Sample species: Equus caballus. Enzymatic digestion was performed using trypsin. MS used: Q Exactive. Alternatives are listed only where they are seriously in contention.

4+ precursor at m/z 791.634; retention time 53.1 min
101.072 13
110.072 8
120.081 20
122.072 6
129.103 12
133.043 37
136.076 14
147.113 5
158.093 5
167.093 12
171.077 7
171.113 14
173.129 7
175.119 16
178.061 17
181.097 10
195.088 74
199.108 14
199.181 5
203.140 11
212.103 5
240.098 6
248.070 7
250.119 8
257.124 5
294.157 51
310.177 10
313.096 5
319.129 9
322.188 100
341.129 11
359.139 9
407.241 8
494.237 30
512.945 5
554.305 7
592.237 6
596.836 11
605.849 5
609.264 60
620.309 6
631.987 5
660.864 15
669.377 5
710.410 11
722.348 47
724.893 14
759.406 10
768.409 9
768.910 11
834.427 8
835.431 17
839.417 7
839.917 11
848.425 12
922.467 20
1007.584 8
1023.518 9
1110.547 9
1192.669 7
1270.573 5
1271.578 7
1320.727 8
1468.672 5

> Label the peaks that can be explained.
175.119 y1 +R
322.188 y2 +F
494.237 y4 +GD
609.264 y5 +N[Deamidated]
722.348 y6 +L
835.431 y7 +L
922.467 y8 +S
1023.518 y9 +T
1110.547 y10 +S
1270.573 y11 +C[Carbamidomethyl]
1468.672 y13 +PT
195.088 b2 +GH
294.157 b3 +V
407.241 b4 +L
554.305 b5 +F
710.410 b6 +R
1007.584 b9 +PTV
1192.669 b11 +GQ
596.836 b11(2+)
1320.727 b12 +Q
660.864 b12(2+)
724.893 b13(2+) +Q
768.409 b14(2+) +S
848.425 b15(2+) +C[Carbamidomethyl]
631.987 b17(3+) +PT
158.093 y1-NH3
592.237 y5-NH3
759.406 b14-H2O(2+)
839.417 b15-H2O(2+)
839.917 b15-NH3(2+)
167.093 a2
171.113 internal PT-CO
181.097 internal PT-H2O
199.108 internal PT
248.070 internal SC[Carbamidomethyl]
257.124 internal QQ
341.129 internal C[Carbamidomethyl]PT-H2O
359.139 internal C[Carbamidomethyl]PT
101.072 Q immonium
110.072 H immonium
120.081 F immonium
133.043 C(cam) immonium
768.910 b14(2+) M+1
1271.578 y11 M+1

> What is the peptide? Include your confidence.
{"GHVLFRPTVGQQQSC[Carbamidomethyl]PTC[Carbamidomethyl]STSLLN[Deamidated]GDFR": "very high, 99%"}

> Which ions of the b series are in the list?
b2, b3, b4, b5, b6, b9, b11, b12, b13, b14, b15 and b17.